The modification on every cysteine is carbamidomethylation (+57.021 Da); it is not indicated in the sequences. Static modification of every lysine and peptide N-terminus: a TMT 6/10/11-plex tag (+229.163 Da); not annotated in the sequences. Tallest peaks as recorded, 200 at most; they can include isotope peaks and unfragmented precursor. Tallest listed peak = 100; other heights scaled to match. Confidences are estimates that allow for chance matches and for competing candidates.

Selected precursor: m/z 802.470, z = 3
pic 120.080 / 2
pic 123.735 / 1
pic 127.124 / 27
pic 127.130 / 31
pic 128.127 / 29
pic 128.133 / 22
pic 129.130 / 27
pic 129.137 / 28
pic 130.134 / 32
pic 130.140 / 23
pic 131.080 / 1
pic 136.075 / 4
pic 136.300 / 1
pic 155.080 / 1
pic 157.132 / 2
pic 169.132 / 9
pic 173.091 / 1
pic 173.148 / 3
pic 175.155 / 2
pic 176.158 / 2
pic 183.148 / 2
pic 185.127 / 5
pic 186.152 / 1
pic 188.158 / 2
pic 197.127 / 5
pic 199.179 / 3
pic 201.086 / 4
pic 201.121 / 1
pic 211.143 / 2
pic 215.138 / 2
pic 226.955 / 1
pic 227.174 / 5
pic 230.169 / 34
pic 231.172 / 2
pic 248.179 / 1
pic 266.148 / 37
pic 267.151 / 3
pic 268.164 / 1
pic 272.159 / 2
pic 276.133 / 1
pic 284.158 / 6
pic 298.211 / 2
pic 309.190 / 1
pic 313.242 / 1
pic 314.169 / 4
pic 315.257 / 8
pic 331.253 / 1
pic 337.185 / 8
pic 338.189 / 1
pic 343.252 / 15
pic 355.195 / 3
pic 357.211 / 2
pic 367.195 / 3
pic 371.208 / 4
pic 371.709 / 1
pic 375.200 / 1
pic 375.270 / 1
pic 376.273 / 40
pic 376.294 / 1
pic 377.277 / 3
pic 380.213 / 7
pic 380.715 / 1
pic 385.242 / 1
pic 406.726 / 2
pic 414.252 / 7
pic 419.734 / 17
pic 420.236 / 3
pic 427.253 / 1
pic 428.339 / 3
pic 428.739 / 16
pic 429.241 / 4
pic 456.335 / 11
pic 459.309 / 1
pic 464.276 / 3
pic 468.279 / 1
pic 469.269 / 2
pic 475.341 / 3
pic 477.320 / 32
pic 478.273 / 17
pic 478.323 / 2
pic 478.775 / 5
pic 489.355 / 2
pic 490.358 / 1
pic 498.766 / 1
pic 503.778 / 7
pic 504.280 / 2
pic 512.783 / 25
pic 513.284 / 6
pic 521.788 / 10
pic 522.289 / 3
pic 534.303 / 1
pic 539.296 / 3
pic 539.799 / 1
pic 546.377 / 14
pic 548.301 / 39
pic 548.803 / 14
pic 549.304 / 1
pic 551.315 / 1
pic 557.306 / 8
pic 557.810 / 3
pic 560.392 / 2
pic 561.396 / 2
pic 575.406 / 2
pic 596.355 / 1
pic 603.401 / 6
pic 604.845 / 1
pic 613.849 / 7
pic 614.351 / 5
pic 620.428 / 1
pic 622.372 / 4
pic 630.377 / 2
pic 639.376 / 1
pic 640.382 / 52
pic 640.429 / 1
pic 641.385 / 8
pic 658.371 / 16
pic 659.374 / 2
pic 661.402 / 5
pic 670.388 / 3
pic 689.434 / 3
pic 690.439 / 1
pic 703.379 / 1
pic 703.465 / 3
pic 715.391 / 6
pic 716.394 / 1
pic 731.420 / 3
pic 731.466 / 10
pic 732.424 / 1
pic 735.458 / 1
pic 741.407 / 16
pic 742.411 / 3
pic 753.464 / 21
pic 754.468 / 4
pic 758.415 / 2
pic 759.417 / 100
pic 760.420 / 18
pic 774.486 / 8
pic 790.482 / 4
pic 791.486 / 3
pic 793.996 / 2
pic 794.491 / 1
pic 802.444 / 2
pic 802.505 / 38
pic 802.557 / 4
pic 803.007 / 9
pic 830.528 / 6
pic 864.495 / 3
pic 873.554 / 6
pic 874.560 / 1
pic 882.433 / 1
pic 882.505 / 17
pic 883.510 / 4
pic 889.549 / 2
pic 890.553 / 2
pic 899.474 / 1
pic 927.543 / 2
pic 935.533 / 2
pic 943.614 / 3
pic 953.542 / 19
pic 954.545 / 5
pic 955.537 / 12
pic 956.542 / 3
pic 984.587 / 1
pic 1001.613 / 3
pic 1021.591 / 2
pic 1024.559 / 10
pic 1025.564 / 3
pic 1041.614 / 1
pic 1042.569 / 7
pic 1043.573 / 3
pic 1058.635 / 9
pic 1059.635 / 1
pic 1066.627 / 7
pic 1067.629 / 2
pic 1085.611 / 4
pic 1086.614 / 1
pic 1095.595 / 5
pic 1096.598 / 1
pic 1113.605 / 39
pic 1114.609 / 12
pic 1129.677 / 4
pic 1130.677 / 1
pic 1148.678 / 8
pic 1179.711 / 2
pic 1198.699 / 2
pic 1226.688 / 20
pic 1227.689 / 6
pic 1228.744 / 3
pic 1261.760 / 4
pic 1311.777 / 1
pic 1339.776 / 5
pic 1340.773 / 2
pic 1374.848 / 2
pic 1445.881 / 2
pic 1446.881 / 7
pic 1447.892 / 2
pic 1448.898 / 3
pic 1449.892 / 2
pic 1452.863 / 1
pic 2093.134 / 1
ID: PSPFTPVSALLLAEIYTK
How sure: high, 99%
Other possibilities: none
Mods: only the fixed ones
Calculated monoisotopic mass: 2404.4023 Da
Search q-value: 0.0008
Precursor neutral mass: 2404.388 Da
Peak assignments: F immonium = 120.080, tag reporter = 127.124, tag reporter = 127.130, tag reporter = 128.127, tag reporter = 128.133, tag reporter = 129.130, tag reporter = 129.137, tag reporter = 130.134, tag reporter = 130.140, Y immonium = 136.075, internal-AL-CO = 157.132, internal-PV-CO = 169.132, internal-AE-CO = 173.091, internal-AL = 185.127, internal-PV = 197.127, internal-LL-CO = 199.179, internal-AE = 201.086, internal-LL = 227.174, intact tag = 230.169, intact tag M+1 = 231.172, internal-PVS-H2O = 266.148, internal-PVS-H2O M+1 = 267.151, internal-SAL = 272.159, internal-PVS = 284.158, internal-ALL = 298.211, internal-LAE = 314.169, internal-PVSA = 355.195, y1 = 376.273, y1 M+1 = 377.277, internal-SALL = 385.242, b2 = 414.252, internal-LLAE = 427.253, y2-H2O = 459.309, internal-PVSAL = 468.279, y2 = 477.320, y2 M+1 = 478.323, y3-H2O = 622.372, a4 = 630.377, y3 = 640.382, y3 M+1 = 641.385, b4 = 658.371, b4 M+1 = 659.374, a5 = 731.420, a5 M+1 = 732.424, y4-H2O = 735.458, b5-H2O = 741.407, b5-H2O M+1 = 742.411, y4 = 753.464, y4 M+1 = 754.468, b5 = 759.417, b5 M+1 = 760.420, y5-H2O = 864.495, y5 = 882.505, y5 M+1 = 883.510, a7 = 927.543, y6-H2O = 935.533, y6 = 953.542, y6 M+1 = 954.545, b7 = 955.537, b7 M+1 = 956.542, b8-H2O = 1024.559, b8-H2O M+1 = 1025.564, b8 = 1042.569, b8 M+1 = 1043.573, y7 = 1066.627, y7 M+1 = 1067.629, a9 = 1085.611, a9 M+1 = 1086.614, b9-H2O = 1095.595, b9-H2O M+1 = 1096.598, b9 = 1113.605, b9 M+1 = 1114.609, y8 = 1179.711, a10 = 1198.699, b10 = 1226.688, b10 M+1 = 1227.689, a11 = 1311.777, b11 = 1339.776, b11 M+1 = 1340.773, b12 = 1452.863

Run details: Digestion enzyme: trypsin. Acquired with HCD fragmentation.